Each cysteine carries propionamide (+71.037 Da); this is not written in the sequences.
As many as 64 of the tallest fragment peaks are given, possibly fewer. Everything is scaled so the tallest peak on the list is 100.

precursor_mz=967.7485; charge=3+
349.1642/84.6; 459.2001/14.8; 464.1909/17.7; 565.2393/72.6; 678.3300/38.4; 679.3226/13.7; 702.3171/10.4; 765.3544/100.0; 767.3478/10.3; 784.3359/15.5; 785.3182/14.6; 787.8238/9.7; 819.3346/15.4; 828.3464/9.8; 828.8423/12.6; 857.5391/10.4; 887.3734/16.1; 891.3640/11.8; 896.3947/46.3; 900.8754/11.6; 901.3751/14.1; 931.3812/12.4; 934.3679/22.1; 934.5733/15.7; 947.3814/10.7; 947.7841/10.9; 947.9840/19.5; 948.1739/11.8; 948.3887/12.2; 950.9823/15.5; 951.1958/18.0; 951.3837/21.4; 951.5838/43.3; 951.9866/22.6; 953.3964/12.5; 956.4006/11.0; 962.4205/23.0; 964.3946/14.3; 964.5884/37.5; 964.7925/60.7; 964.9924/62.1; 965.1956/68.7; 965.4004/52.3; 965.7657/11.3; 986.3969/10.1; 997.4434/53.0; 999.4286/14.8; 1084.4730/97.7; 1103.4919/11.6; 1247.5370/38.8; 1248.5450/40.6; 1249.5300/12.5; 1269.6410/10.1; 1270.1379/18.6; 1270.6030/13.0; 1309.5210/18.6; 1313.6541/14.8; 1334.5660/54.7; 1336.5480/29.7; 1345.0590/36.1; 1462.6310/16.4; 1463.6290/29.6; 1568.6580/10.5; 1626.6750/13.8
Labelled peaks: 349.1642 (y2 +CR), 464.1909 (y3 +D), 565.2393 (y4 +T), 765.3544 (y6 +SI), 896.3947 (y7 +M), 997.4434 (y8 +T), 1084.4730 (y9 +S), 1247.5370 (y10 +Y), 1334.5660 (y11 +S), 1462.6310 (y12 +Q), 459.2001 (b4), 702.3171 (b6 +KN(deam)), 784.3359 (b13²⁺), 891.3640 (y14-H2O²⁺), 948.3887 (y15-H2O²⁺), 819.3346 (b14-NH3²⁺), 900.8754 (b15-NH3²⁺), 901.3751 (b15-NH3²⁺ isotope), 1248.5450 (y10 isotope)
ID: NVACKN(deam)GQTNCYQSYSTMSITDCR
Confidence in the match: medium
Other contenders: NVACKNGQTNCYQ(deam)SYSTMSITDCR (very low); NVACKNGQTN(deam)CYQSYSTMSITDCR (very low)
The site of the modification is ambiguous.
Source protein: Ribonuclease pancreatic (RNASE1, P61823) | Organism: Bos taurus

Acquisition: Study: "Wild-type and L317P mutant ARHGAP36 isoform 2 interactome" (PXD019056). Sample origin: Mus musculus. Recorded for this sample: strain: NIH-3T3; material: fibroblast cells; treatment: retroviral transduction of ARHGAP36-LAP; time: 24 hours after transduction; medium: DMEM with 10% calf serum; extract: LAP tandem affinity purification (anti-GFP and S-protein beads), on-bead digest. Proteolysis was carried out with trypsin.